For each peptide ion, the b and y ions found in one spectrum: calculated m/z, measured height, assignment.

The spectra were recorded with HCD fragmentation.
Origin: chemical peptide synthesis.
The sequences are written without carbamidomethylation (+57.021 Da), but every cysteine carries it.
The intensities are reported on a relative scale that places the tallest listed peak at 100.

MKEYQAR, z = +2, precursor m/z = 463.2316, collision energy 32
• 175.1190; 15 (y1)
• 260.1427; 6 (b2)
• 374.2146; 6 (y3)
• 397.7114; 38 (y6 2+)
• 537.2780; 41 (y4)
• 666.3206; 100 (y5)
• 794.4155; 22 (y6)

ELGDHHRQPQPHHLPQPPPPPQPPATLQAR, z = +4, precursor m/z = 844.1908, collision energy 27
• 175.1190; 1 (y1)
• 378.7218; 6 (y7 2+)
• 427.2481; 87 (y8 2+)
• 523.9188; 1 (b13 3+)
• 539.8038; 3 (y10 2+)
• 561.6135; 7 (b14 3+)
• 588.3302; 27 (y11 2+)
• 593.9644; 1 (b15 3+)
• 599.7892; 2 (b10 2+)
• 636.6506; 74 (b16 3+)
• 636.8566; 38 (y12 2+)
• 648.3156; 2 (b11 2+)
• 659.3835; 3 (y6)
• 669.0015; 51 (b17 3+)
• 685.3830; 17 (y13 2+)
• 689.3002; 2 (b6)
• 701.3524; 36 (b18 3+)
• 716.8451; 3 (b12 2+)
• 733.7034; 18 (b19 3+)
• 733.9094; 50 (y14 2+)
• 756.4363; 20 (y7)
• 766.0543; 9 (b20 3+)
• 785.3745; 9 (b13 2+)
• 798.4052; 3 (b21 3+)
• 841.0914; 7 (b22 3+)
• 841.9166; 27 (b14 2+)
• 845.4012; 18 (b7)
• 853.4890; 90 (y8)
• 873.4423; 2 (b23 3+)
• 890.4429; 3 (b15 2+)
• 941.5073; 2 (y25 3+)
• 954.4722; 100 (b16 2+)
• 973.4598; 1 (b8)
• 981.5476; 6 (y9)
• 1002.9986; 9 (b17 2+)
• 1051.5250; 12 (b18 2+)
• 1078.6003; 35 (y10)
• 1100.0514; 10 (b19 2+)
• 1175.6531; 23 (y11)
• 1198.5712; 1 (b10)
• 1261.1334; 25 (b22 2+)
• 1272.7059; 11 (y12)
• 1369.7587; 4 (y13)
• 1682.8258; 1 (b14)

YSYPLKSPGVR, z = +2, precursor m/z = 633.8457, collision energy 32
• 175.1190; 7 (y1)
• 251.1026; 16 (b2)
• 322.1979; 4 (y6 2+)
• 378.7400; 3 (y7 2+)
• 414.1660; 2 (b3)
• 427.2664; 83 (y8 2+)
• 428.2616; 17 (y4)
• 508.7980; 34 (y9 2+)
• 511.2187; 2 (b4)
• 515.2936; 35 (y5)
• 552.3140; 9 (y10 2+)
• 643.3886; 38 (y6)
• 756.4727; 21 (y7)
• 839.4298; 1 (b7)
• 853.5254; 100 (y8)
• 1016.5887; 9 (y9)
• 1103.6207; 5 (y10)

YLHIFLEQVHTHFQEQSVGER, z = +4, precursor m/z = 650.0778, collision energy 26
• 175.1190; 21 (y1)
• 230.6293; 6 (y4 2+)
• 277.1547; 19 (b2)
• 338.1747; 8 (y6 2+)
• 361.1830; 66 (y3)
• 414.2136; 63 (b3)
• 460.2514; 49 (y4)
• 485.5639; 9 (y12 3+)
• 506.9333; 9 (b12 3+)
• 518.5867; 7 (y13 3+)
• 522.7793; 6 (b8 2+)
• 527.2977; 10 (b4)
• 540.2595; 8 (y9 2+)
• 547.2834; 100 (y5)
• 598.6423; 47 (b14 3+)
• 641.9818; 55 (y16 3+)
• 659.3127; 8 (y11 2+)
• 675.3420; 63 (y6)
• 684.3427; 36 (b16 3+)
• 691.0046; 42 (y17 3+)
• 713.3533; 23 (b17 3+)
• 727.8422; 42 (y12 2+)
• 728.6993; 26 (y18 3+)
• 759.8962; 30 (b12 2+)
• 774.3856; 89 (y19 3+)
• 777.3764; 23 (y13 2+)
• 804.3846; 52 (y7)
• 833.4304; 30 (b13 2+)
• 841.4057; 24 (y14 2+)
• 905.9270; 16 (y15 2+)
• 916.4927; 7 (b7)
• 932.4432; 9 (y8)
• 961.9810; 17 (b15 2+)
• 962.4690; 38 (y16 2+)
• 1036.0032; 19 (y17 2+)

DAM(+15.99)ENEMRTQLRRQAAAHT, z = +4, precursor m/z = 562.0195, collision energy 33
• 120.0655; 31 (y1)
• 187.0713; 32 (b2)
• 257.1244; 5 (y2)
• 334.1067; 9 (b3)
• 513.9477; 16 (y13 3+)
• 556.9619; 6 (y14 3+)
• 594.9762; 31 (y15 3+)
• 598.2944; 10 (y6)
• 626.8471; 2 (y11 2+)
• 637.9904; 100 (y16 3+)
• 663.6511; 11 (b17 3+)
• 687.0022; 96 (y17 3+)
• 709.3375; 27 (b18 3+)
• 710.6812; 5 (y18 3+)

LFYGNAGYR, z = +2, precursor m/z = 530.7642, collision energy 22
• 175.1190; 2 (y1)
• 261.1598; 48 (b2)
• 338.1823; 1 (y2)
• 395.2037; 6 (y3)
• 400.6879; 15 (y7 2+)
• 424.2231; 7 (b3)
• 466.2408; 5 (y4)
• 474.2221; 10 (y8 2+)
• 580.2838; 5 (y5)
• 595.2875; 2 (b5)
• 637.3052; 29 (y6)
• 800.3686; 100 (y7)
• 947.4370; 12 (y8)